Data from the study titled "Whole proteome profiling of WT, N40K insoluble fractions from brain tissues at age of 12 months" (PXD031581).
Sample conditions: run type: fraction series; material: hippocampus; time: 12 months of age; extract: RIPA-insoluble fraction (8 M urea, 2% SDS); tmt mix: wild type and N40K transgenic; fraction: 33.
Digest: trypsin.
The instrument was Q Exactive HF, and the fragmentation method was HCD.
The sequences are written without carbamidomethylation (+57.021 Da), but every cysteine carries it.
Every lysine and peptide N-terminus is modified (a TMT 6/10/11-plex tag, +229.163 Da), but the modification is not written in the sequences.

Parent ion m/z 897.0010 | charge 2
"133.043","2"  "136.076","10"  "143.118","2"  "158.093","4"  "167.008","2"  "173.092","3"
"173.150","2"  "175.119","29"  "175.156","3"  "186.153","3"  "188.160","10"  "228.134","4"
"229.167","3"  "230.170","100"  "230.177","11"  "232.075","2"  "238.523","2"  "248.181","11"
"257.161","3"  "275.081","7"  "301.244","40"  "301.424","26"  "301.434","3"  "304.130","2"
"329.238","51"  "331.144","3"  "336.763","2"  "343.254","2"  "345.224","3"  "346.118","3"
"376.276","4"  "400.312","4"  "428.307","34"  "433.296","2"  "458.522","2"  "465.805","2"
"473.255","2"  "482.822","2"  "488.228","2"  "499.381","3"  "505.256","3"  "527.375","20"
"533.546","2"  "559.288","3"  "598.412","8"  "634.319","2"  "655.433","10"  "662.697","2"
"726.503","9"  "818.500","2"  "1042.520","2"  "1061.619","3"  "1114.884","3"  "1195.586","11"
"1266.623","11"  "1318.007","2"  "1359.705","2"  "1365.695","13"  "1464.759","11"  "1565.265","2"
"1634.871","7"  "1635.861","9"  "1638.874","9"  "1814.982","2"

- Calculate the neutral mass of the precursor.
  1791.987 Da, the result of (m/z minus 1.00728) times 2.

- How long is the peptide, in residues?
  It has 15 residues.

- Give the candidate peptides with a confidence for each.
  VVVAGYTAALNCAVR (very strong, 99%)

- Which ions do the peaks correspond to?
  133.043 (immonium C(cam)), 136.076 (immonium Y), 158.093 (y1-17), 173.092 (internal TA), 175.119 (y1), 228.134 (internal LN), 230.170 (intact tag), 232.075 (internal CA), 257.161 (y2-17), 275.081 (internal NC), 301.244 (a1), 329.238 (b1), 331.144 (internal CAV), 345.224 (y3), 346.118 (internal NCA), 400.312 (a2), 428.307 (b2), 488.228 (y4-17), 499.381 (a3), 505.256 (y4), 527.375 (b3), 598.412 (b4), 655.433 (b5), 818.500 (b6), 1061.619 (b9), 1195.586 (y11), 1266.623 (y12), 1365.695 (y13), 1464.759 (y14)

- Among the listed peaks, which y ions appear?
  y1, y3, y4, y11, y12, y13 and y14.